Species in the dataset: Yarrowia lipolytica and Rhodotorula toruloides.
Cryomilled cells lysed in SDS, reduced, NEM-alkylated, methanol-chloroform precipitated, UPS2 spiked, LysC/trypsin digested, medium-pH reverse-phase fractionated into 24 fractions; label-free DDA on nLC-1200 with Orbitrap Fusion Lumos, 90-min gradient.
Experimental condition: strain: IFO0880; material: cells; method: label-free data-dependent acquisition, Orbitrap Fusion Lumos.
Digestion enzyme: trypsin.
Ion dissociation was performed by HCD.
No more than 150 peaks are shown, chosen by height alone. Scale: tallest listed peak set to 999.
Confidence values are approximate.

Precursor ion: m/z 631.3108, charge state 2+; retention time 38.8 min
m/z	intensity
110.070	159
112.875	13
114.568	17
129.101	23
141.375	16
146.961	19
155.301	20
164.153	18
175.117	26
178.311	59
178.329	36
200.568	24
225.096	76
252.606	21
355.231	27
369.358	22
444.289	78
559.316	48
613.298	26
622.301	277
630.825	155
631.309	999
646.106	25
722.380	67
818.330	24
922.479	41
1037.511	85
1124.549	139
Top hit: HSDTVYN(+0.98)LVGR (99%)
Modifications: deamidation on N7; Share of listed intensity explained: 78%; Backbone bonds with an ion: 6 of 10; Measured neutral mass: 1260.607 Da; Stretches of unproven order: D3-V5, L8-G10
Assignments: parent²⁺ = 631.309, parent-H2O²⁺ = 622.301, H immonium = 110.070, y10 = 1124.549, y9 = 1037.511, y4 = 444.289, b2 = 225.096, y6 = 722.380, y5 = 559.316, y1 = 175.117, b7 = 818.330